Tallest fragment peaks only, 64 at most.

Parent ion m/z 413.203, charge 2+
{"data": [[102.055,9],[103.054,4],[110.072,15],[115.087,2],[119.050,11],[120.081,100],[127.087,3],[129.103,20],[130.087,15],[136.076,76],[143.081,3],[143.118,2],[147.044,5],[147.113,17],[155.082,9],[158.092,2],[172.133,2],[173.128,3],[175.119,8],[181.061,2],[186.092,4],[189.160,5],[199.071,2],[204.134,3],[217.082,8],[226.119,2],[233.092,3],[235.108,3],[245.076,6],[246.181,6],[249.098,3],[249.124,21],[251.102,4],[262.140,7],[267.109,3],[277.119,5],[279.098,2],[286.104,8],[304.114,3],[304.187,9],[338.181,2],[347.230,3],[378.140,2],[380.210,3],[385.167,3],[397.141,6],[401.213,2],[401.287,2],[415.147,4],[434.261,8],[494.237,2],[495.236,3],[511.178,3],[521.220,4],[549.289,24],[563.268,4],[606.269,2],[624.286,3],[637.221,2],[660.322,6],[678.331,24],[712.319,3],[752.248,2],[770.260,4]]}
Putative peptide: FEDSTVK - 99%
Modified residues: none; Molecular formula: C36H56N8O14; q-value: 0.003; Protein match: Protein disulfide-isomerase A3 (PDIA3, Q8JG64); Residues: 213-219; Protein's organism: Gallus gallus
Annotation:
mz,ion
102.055,immonium E
120.081,immonium F
129.103,y1-H2O
130.087,y1-NH3
147.113,y1
217.082,internal ED-CO
245.076,internal ED
246.181,y2
249.124,a2
277.119,b2
286.104,internal DST-H2O
304.114,internal DST
347.230,y3
434.261,y4
549.289,y5
660.322,y6-H2O
678.331,y6

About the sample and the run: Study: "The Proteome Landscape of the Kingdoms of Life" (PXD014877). Sample details: organism: Gallus gallus; fraction: high-pH fraction 7. The protease here was trypsin. Acquisition: HCD on Q Exactive.